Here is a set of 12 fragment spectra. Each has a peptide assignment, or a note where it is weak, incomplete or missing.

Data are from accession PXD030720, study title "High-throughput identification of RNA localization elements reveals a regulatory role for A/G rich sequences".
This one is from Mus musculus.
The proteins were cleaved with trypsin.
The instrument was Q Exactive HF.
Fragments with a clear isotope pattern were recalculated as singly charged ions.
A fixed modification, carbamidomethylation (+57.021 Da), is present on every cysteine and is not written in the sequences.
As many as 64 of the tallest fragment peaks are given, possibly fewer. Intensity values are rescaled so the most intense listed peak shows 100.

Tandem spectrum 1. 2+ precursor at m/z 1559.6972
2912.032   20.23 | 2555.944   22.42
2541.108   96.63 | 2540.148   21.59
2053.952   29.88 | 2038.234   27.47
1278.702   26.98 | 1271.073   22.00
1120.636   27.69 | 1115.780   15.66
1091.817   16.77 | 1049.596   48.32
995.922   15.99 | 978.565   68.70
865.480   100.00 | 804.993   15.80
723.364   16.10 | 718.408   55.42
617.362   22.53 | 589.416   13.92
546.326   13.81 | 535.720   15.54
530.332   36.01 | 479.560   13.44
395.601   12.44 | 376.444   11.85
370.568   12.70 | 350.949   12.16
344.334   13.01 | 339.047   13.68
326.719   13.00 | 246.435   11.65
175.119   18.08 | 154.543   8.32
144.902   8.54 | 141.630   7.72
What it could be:
  VYQTSPTDEDEEDDESSAAALFTSELLR: 90%
Marked peaks: 175.12 (y1), 530.33 (y4), 617.36 (y5), 718.41 (y6), 865.48 (y7), 978.57 (y8), 1049.60 (y9), 1120.64 (y10), 1278.70 (y12), 2540.15 (y23)

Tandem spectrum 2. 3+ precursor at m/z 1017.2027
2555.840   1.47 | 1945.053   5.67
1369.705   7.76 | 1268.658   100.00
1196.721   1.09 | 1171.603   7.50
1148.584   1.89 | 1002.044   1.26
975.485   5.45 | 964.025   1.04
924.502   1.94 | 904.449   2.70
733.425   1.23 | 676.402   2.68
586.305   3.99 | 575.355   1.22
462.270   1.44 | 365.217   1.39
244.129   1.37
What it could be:
  NFSGAASTSLLGPPPGLLTPPVATDLSQNAR: 60%
Marked peaks: 365.22 (int. LGPP), 462.27 (int. PPPGL), 575.36 (int. PPPGLL), 586.31 (y11^2), 904.45 (y8), 964.03 (y19-NH3^2), 975.49 (y9), 1171.60 (y11), 1268.66 (y12), 1369.71 (y13)

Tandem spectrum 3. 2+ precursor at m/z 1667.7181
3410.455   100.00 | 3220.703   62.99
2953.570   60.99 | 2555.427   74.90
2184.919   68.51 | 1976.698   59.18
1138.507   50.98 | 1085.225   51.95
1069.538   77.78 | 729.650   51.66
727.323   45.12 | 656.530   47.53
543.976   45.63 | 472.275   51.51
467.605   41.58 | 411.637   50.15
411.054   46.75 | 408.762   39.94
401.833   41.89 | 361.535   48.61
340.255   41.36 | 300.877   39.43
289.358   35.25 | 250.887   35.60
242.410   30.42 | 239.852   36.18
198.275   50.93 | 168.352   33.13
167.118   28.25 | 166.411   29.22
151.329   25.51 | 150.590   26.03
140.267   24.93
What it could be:
  GSAESPDEGITTTEGEGECEQTPEELEPVEK: 60%
Marked peaks: 472.28 (y4), 1069.54 (y9)

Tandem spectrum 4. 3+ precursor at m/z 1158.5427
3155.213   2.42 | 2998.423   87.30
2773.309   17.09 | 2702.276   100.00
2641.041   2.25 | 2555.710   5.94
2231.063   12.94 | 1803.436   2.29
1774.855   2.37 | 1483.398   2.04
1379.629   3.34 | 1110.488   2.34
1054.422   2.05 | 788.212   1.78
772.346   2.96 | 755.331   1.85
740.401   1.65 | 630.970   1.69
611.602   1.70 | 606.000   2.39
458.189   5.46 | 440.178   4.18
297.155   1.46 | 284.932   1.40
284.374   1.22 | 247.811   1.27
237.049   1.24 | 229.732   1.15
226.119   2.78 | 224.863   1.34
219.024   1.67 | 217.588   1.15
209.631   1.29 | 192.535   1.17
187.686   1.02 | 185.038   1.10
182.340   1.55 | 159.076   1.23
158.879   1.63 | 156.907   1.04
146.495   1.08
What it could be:
  ENGLDDQLMNLALLSSPEDM(+15.99)IEAARYYEEK: 50%
  ENGLDDQLM(+15.99)NLALLSSPEDMIEAARYYEEK: 10%
Marked peaks, assuming the first: 2231.06 (y19), 2702.28 (y23)

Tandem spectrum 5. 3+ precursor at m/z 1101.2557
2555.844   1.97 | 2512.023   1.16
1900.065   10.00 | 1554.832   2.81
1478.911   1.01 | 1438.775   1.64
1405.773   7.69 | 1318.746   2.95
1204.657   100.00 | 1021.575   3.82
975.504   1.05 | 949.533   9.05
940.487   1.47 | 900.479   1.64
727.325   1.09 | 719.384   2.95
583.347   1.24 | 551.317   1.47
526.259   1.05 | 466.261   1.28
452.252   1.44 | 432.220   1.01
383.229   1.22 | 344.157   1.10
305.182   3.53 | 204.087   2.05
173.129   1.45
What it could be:
  LSTVSLKPLDEAGGSVGGQTSLPSAPSLTFVTGK: 60%
Marked peaks: 173.13 (a2), 305.18 (y3), 344.16 (int. GGQT), 383.23 (y7^2), 466.26 (y9-H2O^2), 551.32 (y5), 583.35 (b6-H2O), 719.38 (b15-H2O^2), 940.49 (b20-H2O^2), 949.53 (y9), 1204.66 (y12), 1554.83 (b16)

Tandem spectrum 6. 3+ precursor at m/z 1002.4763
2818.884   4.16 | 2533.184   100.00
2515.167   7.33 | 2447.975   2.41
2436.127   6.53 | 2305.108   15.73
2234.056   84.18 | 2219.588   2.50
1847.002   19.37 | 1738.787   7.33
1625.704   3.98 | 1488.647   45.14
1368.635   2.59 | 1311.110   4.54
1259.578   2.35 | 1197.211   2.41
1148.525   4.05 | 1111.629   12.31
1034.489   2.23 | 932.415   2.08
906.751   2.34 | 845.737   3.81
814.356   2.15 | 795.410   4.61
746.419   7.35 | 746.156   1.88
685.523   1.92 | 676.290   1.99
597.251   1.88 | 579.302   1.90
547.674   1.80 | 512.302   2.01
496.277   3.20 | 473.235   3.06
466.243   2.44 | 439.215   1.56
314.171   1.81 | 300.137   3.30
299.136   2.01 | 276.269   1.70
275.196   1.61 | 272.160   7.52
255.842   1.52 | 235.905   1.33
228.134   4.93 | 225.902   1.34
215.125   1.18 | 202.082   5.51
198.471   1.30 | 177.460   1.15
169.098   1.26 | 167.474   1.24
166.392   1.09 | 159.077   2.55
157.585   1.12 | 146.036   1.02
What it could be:
  SAINSPMAPALVDIHPEDTQLEENEER: 90%
Marked peaks: 159.08 (b2), 169.10 (int. AP), 202.08 (int. NS), 228.13 (int. IN), 272.16 (b3), 299.14 (int. NSP), 300.14 (int. PMA), 473.24 (b5), 496.28 (int. PALVD), 676.29 (y5), 1488.65 (y12), 1625.70 (y13), 1738.79 (y14), 2234.06 (y19), 2305.11 (y20), 2436.13 (y21), 2515.17 (y22-H2O), 2533.18 (y22)

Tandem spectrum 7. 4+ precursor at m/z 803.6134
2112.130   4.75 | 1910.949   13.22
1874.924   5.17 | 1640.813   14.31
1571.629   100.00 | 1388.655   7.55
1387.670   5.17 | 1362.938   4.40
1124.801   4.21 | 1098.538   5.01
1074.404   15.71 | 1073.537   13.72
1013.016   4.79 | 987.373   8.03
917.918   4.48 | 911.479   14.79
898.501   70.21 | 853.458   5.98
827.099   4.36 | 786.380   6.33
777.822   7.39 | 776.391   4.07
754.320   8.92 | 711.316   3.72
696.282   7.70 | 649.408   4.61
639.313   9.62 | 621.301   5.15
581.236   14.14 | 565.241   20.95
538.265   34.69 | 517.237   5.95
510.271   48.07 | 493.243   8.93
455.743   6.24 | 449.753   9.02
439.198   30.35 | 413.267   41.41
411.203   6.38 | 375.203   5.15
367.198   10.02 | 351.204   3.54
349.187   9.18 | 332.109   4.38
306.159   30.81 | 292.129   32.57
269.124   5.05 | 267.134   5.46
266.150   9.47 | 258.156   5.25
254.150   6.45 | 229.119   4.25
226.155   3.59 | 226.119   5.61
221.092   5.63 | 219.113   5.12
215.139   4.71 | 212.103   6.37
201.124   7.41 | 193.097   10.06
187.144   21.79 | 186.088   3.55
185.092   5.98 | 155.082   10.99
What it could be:
  FPPLGGGGGIGYEANPGVPPATMSGSM(+15.99)MGSDMR: 85%
Marked peaks: 254.15 (int. PGV), 266.15 (int. PPA), 269.12 (int. NPG), 306.16 (y2), 351.20 (int. PGVP), 367.20 (int. PPAT), 565.24 (y5), 696.28 (y6), 853.46 (b10), 987.37 (y9), 1073.54 (b12), 1074.40 (y10), 1387.67 (b15), 1571.63 (y15), 1640.81 (b18)

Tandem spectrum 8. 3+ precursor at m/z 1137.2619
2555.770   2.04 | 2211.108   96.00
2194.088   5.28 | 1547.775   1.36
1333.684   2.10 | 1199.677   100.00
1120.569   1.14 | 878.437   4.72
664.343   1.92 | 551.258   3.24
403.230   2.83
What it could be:
  HPRLRPQSVQSSFPSPPSPSSDVQLTTLAHR: 60%
Marked peaks: 664.34 (y12^2), 1120.57 (b21-NH3^2), 1199.68 (b10), 2194.09 (y21-NH3), 2211.11 (y21)

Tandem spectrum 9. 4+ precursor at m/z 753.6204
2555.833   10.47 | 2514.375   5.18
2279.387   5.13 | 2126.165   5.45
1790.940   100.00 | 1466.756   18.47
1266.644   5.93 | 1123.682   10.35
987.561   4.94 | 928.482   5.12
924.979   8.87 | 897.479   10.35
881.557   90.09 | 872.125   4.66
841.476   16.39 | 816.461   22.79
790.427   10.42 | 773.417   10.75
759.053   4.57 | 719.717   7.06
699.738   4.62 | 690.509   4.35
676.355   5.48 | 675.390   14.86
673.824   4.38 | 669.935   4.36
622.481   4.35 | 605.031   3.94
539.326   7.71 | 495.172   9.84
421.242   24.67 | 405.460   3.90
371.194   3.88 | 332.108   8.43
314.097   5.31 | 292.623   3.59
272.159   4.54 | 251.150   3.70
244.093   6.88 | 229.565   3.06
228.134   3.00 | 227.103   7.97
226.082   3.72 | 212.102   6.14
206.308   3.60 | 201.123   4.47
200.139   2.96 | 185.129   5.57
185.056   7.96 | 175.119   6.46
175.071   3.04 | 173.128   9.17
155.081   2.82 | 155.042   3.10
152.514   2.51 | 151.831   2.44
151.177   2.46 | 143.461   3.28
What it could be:
  DSEYLLQENEPNLSLDQHLLEDLQR: 90%
Marked peaks: 175.07 (a2), 175.12 (y1), 185.06 (b2-H2O), 314.10 (b3-H2O), 332.11 (b3), 371.19 (int. LQE), 495.17 (b4), 773.42 (y6), 790.43 (y13^2), 1266.64 (y10), 1466.76 (y12), 1790.94 (y15)

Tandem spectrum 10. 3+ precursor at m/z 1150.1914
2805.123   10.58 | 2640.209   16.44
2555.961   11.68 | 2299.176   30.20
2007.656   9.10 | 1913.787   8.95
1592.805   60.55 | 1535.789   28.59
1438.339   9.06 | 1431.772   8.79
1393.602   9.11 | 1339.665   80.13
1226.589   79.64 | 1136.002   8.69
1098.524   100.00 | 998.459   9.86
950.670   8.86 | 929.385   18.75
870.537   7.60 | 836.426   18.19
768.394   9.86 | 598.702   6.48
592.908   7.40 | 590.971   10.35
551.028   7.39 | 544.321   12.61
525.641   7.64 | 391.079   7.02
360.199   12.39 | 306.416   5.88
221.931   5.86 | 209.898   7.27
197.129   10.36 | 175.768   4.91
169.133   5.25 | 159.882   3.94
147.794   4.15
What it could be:
  AGPEADKEQAWDDEENAGPVLQFDYEALANR: 90%
Marked peaks: 169.13 (int. PV-CO), 197.13 (int. PV), 360.20 (y3), 544.32 (y5), 768.39 (y13^2), 836.43 (y7), 1098.52 (y9), 1226.59 (y10), 1339.67 (y11), 1535.79 (y13), 1592.81 (y14), 1913.79 (b18)

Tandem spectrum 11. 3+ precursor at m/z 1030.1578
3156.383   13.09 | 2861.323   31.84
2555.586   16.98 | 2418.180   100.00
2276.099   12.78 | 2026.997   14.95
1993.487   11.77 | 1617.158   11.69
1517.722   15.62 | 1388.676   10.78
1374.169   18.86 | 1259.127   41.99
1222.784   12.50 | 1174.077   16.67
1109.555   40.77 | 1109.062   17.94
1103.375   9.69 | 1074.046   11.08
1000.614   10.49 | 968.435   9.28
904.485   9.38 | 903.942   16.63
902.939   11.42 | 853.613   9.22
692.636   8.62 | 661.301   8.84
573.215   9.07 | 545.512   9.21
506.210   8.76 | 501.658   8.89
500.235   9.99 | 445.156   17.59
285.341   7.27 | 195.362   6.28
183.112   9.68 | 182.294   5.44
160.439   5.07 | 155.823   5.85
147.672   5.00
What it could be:
  GAVDDDVAEADIISTVEFNHSGELLATGDK: 60%
Marked peaks: 445.16 (int. VDDD), 573.22 (b6), 902.94 (y17^2), 1109.06 (y21^2), 1109.56 (y11-H2O), 1388.68 (y13), 1517.72 (y14), 2861.32 (y27)

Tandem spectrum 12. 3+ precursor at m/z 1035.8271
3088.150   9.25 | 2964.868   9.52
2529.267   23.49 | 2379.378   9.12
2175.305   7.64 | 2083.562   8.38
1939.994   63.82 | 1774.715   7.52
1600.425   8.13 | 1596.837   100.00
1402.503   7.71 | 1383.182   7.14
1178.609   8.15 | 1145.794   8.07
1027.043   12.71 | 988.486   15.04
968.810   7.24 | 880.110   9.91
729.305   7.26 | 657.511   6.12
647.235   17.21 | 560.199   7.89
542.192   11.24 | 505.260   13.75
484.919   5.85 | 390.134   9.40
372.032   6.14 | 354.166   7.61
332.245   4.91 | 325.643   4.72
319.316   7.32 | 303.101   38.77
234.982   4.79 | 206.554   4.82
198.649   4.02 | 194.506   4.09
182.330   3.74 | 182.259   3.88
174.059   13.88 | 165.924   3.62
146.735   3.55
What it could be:
  (+42.01)-MESSTSSSGSALGAVDPQLQHFIEVETQK: 60%
Marked peaks: 174.06 (b1), 303.10 (b2), 390.13 (b3), 505.26 (y4), 560.20 (b5-H2O), 647.24 (b6-H2O), 1596.84 (y13)